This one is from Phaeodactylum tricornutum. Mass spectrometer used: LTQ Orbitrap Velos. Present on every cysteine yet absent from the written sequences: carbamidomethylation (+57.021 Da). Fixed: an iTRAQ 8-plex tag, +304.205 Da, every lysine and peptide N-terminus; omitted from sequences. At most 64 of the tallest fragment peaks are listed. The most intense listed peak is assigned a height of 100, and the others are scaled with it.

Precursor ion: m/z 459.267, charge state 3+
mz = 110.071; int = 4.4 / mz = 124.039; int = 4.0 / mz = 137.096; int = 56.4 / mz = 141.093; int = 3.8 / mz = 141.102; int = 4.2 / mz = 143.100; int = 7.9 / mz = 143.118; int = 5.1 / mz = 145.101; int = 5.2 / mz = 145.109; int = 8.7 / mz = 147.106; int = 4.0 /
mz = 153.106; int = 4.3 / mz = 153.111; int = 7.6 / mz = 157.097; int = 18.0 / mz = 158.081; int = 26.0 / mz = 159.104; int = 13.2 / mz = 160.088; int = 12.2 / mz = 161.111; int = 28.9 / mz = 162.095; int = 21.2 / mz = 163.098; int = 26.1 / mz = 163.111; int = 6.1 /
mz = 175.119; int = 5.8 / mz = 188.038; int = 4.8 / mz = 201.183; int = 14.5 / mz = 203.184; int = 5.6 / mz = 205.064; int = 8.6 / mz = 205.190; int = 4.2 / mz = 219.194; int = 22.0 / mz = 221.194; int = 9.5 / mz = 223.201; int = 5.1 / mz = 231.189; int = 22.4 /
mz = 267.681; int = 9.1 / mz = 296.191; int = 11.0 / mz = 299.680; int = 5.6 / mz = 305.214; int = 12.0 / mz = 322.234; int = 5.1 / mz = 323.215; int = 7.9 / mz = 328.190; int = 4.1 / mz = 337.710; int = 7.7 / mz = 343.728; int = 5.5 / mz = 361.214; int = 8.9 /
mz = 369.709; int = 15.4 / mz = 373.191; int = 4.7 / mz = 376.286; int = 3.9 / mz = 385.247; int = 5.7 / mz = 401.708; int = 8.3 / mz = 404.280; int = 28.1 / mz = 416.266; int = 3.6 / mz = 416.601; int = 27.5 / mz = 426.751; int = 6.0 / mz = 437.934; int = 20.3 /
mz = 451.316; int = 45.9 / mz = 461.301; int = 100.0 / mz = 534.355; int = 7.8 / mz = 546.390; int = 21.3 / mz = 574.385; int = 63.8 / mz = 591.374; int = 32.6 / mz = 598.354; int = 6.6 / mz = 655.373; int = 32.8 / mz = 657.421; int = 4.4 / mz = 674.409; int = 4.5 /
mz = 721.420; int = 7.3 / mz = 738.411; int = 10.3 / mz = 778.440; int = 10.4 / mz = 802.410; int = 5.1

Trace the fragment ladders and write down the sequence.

Neutral mass 1374.779 Da (precursor m/z 459.267, 3+).

y series | from C-terminus | start H2O + H+ (19.018):
y1 451.316: +432.298 = K(+304.21)
y2 598.354: +147.038 = M(+15.99)
y3 655.373: +57.019 = G
y4 802.410: +147.037 = M(+15.99)
Going from the last y ion to the whole peptide (MH+): 573.38 = possibly L/I + R, after taking off the terminal +304.21 (order not shown)

b-ion ladder, read starting at the N-terminus, from a single proton (1.007):
b1 404.280: +403.273 = V with the terminal +304.21
b2 461.301: +57.021 = G
b3 574.385: +113.084 = L/I
b4 721.420: +147.035 = M(+15.99)
b5 778.440: +57.020 = G
Taking water and the last b ion from MH+ leaves 579.34 = possibly K(+304.21) + M(+15.99) (order not shown)

Spectrum assigned to VGIM(+15.99)GM(+15.99)K (calc. 1374.782 Da). Caveat: nothing in these steps tells L from I.

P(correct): 0.99
Identified fragments:
m/z 461.301: b2
m/z 574.385: b3
m/z 451.316: y1
m/z 655.373: y3
m/z 591.374: y3-CH4SO
m/z 404.280: b1
m/z 546.390: a3
m/z 437.934: p-CH4SO+++
m/z 369.709: y4-CH4SO++
m/z 305.214: intact tag
m/z 296.191: y3-CH4SO++
m/z 778.440: b5
m/z 738.411: y4-CH4SO
m/z 267.681: y2-CH4SO++
m/z 401.708: y4++
m/z 534.355: y2-CH4SO
m/z 721.420: b4
m/z 598.354: y2
m/z 299.680: y2++
m/z 802.410: y4
m/z 657.421: b4-CH4SO
m/z 328.190: y3++
m/z 376.286: a1